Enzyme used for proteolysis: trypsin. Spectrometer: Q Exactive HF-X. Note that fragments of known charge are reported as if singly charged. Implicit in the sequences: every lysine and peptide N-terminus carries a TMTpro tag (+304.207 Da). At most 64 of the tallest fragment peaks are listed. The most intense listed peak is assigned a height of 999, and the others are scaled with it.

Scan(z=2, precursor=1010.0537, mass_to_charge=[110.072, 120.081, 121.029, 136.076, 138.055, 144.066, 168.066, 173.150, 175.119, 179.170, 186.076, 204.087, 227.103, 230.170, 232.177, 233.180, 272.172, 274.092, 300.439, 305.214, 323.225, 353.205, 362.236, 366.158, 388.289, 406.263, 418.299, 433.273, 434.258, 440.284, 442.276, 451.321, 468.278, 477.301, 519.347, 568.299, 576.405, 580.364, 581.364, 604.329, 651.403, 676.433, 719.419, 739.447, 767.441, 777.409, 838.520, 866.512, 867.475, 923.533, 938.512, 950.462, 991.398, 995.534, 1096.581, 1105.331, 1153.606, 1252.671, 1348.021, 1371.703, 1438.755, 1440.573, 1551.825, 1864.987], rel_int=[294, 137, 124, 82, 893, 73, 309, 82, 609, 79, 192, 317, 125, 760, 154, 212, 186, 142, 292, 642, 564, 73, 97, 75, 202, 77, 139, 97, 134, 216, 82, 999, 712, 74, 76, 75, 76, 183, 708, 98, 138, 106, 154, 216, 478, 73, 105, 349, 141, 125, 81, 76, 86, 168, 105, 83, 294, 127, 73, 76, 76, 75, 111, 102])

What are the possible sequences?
{"YLWVGTGASEAEK": 0.99}

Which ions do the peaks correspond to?
m/z 136.076: immonium Y
m/z 305.214: intact tag
m/z 440.284: a1
m/z 451.321: y1
m/z 468.278: b1
m/z 568.299: y9-H2O^2
m/z 580.364: y2
m/z 581.364: b2
m/z 651.403: y3
m/z 739.447: a3
m/z 767.441: b3
m/z 838.520: a4
m/z 866.512: b4
m/z 867.475: y5
m/z 923.533: b5
m/z 938.512: y6
m/z 995.534: y7
m/z 1096.581: y8
m/z 1153.606: y9
m/z 1252.671: y10
m/z 1438.755: y11
m/z 1551.825: y12

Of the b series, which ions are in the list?
b1, b2, b3, b4 and b5.